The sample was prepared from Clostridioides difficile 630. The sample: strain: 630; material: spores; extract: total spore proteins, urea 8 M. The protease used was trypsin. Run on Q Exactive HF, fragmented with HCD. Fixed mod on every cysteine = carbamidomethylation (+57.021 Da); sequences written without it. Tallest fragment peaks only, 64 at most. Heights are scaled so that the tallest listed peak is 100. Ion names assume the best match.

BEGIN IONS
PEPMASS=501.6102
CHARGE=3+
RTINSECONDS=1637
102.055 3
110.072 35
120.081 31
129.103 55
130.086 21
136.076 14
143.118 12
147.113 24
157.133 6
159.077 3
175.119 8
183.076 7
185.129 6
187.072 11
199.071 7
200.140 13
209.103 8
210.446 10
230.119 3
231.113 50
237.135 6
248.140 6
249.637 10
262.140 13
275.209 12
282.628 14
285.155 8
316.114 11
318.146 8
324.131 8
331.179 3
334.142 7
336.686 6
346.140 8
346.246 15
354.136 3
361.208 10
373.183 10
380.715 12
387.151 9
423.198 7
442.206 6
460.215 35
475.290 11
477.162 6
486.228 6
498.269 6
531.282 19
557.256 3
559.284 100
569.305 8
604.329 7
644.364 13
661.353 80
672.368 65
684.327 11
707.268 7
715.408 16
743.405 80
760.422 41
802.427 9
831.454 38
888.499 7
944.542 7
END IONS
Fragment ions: 147.113: y1, 275.209: y2, 346.246: y3, 475.290: y4, 604.329: y5, 661.353: y6, 331.179: y6++, 760.422: y7, 380.715: y7++, 831.454: y8, 944.542: y9, 373.183: b3, 460.215: b4, 559.284: b5, 672.368: b6, 336.686: b6++, 743.405: b7, 129.103: y1-H2O, 130.086: y1-NH3, 442.206: b4-H2O, 715.408: a7, 157.133: internal-LA-CO, 159.077: internal-GE-CO, 185.129: internal-LA, 187.072: internal-GE, 200.140: internal-AK, 316.114: internal-GEE, 387.151: internal-GEEA, 102.055: E immonium
First choice: RTDSVLAVGEEAKK, probability 99%
Elemental formula: C63H111N19O23
Error: -0.8 ppm
Matched intensity: 64%
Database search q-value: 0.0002
Source protein: Cell shape-determining protein MreB (mreB1, Q18CM0)
Position in protein: 37-50
Protein's organism: Clostridioides difficile
Observed mass: 1501.809 Da